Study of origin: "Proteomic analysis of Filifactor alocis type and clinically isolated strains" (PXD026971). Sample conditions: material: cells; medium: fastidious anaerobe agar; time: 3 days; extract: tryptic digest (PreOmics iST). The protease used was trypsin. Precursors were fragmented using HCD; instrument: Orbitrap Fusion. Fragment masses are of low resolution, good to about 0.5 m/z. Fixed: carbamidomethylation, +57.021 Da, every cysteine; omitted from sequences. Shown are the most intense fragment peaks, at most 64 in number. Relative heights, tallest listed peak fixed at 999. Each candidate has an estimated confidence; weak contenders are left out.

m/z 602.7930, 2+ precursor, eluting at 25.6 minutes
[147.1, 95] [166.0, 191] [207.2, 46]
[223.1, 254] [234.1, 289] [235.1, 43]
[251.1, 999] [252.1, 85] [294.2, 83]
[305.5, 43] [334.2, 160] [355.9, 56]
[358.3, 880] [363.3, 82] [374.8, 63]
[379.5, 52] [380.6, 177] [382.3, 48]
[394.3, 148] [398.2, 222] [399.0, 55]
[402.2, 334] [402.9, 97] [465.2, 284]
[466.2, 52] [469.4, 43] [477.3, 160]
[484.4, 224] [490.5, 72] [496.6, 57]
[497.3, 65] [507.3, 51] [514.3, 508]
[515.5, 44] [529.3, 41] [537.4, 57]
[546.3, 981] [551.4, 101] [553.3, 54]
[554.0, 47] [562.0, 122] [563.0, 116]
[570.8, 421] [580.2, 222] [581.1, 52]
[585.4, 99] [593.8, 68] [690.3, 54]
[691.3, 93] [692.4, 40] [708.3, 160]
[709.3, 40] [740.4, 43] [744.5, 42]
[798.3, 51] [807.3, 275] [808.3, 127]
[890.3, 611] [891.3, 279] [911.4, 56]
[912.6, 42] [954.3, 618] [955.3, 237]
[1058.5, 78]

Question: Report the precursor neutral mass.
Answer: 1203.571 Da = 2 × (m/z − 1.00728).

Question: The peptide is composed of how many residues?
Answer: Residues: 10.

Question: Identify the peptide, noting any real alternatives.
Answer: LHM[+15.9949]VQDGNFK
Posterior probability: 0.99

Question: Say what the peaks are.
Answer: y(1) (147.1), y(2) (294.2), y(4) (465.2), y(5) (580.2), y(6) (708.3), y(7) (807.3), y(8) (954.3), y(9)++ (546.3), b(2) (251.1), b(3) (398.2), b(4) (497.3), b(6) (740.4), b(8) (911.4), b(9) (1058.5), y(6)-H2O (690.3), y(6)-NH3 (691.3), b(2)-NH3 (234.1), a(2) (223.1), precursor-H2O++ (593.8), y(4) iso1 (466.2), y(5) iso1 (581.1), y(6)-NH3 iso1 (692.4), y(6) iso1 (709.3), y(7) iso1 (808.3), y(8) iso1 (955.3)

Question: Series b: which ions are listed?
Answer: b2, b3, b4, b6, b8 and b9.